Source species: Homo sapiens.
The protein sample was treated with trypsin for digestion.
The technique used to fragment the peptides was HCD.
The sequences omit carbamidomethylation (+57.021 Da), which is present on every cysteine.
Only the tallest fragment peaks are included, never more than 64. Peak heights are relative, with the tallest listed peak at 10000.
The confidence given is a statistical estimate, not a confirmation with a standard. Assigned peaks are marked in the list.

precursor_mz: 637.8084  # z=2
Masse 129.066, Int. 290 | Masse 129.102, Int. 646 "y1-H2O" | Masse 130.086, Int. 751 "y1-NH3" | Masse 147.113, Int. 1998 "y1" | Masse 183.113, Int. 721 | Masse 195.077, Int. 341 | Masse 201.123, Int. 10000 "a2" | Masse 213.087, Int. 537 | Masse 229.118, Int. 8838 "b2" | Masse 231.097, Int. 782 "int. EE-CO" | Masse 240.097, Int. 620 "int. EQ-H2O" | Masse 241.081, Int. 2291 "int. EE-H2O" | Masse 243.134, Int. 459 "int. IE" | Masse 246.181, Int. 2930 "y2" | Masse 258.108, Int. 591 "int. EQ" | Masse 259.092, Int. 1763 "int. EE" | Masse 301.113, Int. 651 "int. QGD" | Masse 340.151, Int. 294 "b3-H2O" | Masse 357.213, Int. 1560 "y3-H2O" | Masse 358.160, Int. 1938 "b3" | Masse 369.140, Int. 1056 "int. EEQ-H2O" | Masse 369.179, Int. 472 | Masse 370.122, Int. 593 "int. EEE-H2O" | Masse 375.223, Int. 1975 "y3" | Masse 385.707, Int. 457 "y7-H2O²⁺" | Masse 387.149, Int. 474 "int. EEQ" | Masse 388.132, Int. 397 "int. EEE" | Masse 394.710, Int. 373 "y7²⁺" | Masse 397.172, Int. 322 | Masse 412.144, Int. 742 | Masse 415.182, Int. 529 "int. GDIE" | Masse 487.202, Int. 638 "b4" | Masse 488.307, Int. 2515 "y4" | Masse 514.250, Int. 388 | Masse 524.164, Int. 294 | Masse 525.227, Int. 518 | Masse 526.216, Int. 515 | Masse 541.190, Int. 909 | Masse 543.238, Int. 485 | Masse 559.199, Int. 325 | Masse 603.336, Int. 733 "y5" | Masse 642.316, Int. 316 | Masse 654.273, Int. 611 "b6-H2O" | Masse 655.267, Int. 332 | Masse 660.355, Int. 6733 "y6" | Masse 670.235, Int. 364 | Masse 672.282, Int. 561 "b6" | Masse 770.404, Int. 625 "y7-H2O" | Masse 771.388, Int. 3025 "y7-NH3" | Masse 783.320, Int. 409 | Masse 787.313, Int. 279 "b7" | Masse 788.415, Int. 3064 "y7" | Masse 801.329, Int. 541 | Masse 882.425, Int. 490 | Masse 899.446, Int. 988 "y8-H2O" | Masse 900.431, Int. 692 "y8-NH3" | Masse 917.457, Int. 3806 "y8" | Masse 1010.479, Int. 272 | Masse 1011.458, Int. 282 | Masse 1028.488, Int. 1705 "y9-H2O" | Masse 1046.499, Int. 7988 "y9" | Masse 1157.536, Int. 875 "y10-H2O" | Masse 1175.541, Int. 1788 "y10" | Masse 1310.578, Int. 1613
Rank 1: VEEEQGDIEVK
Probability correct: 0.99
Next best: none
Mods: none; Formula: C53H87N13O23; Mass error: -1.2 ppm; Intensity explained: 87%; Bond coverage: 10 of 10; From protein: Dynein axonemal intermediate chain 7 (DNAI7, Q6TDU7); Residues: 317-327; Protein's organism: Homo sapiens; Residues whose order the peaks leave open: none